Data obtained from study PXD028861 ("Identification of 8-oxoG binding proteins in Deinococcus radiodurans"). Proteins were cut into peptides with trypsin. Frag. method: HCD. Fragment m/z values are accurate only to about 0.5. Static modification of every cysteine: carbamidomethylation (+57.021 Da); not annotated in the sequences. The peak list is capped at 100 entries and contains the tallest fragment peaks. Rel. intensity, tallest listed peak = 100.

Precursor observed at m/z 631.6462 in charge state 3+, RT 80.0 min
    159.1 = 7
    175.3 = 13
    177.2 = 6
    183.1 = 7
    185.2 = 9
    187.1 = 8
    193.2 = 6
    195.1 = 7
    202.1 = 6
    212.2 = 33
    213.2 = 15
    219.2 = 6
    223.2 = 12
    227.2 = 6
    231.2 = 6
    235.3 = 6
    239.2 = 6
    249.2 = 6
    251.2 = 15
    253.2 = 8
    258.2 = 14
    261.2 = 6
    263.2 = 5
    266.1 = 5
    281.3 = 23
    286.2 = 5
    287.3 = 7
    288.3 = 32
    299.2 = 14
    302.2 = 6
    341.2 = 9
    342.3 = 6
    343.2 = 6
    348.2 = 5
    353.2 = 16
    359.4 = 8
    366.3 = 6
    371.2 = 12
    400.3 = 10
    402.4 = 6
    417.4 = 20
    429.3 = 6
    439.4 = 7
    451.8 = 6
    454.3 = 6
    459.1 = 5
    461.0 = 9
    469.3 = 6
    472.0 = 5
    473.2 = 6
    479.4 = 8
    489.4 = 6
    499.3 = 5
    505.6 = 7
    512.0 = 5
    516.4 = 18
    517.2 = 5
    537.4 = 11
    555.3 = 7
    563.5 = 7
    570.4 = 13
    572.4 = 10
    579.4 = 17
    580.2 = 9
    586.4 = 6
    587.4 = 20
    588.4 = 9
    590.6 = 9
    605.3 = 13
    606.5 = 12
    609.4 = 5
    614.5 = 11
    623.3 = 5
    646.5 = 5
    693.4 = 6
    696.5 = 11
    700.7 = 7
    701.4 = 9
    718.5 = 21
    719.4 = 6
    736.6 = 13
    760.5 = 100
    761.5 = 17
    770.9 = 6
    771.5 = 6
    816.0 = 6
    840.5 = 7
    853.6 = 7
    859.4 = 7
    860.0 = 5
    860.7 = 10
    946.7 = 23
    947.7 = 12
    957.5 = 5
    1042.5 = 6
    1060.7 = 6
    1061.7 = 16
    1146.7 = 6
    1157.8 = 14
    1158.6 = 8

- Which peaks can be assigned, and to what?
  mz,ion
175.3,y1 +R
288.3,y2 +I
417.4,y3 +E
516.4,y4 +V
760.5,y6 +ED
946.7,y8 +SV
1060.7,y9 +N
1157.8,y10 +P
579.4,y10^2
258.2,b2 +QE
359.4,b3 +T
736.6,b6 +YTI
400.3,y3-17
614.5,y5-17
341.2,b3-18
718.5,b6-18
517.2,y4 M+1
761.5,y6 M+1
1158.6,y10 M+1

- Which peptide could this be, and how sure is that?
  QETYTIPNSVEDVEIR
Conf.: secure, 99%

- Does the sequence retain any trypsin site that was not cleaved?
  No, none.

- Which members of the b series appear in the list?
  b2, b3 and b6.

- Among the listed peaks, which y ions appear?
  y1, y2, y3, y4, y6, y8, y9 and y10.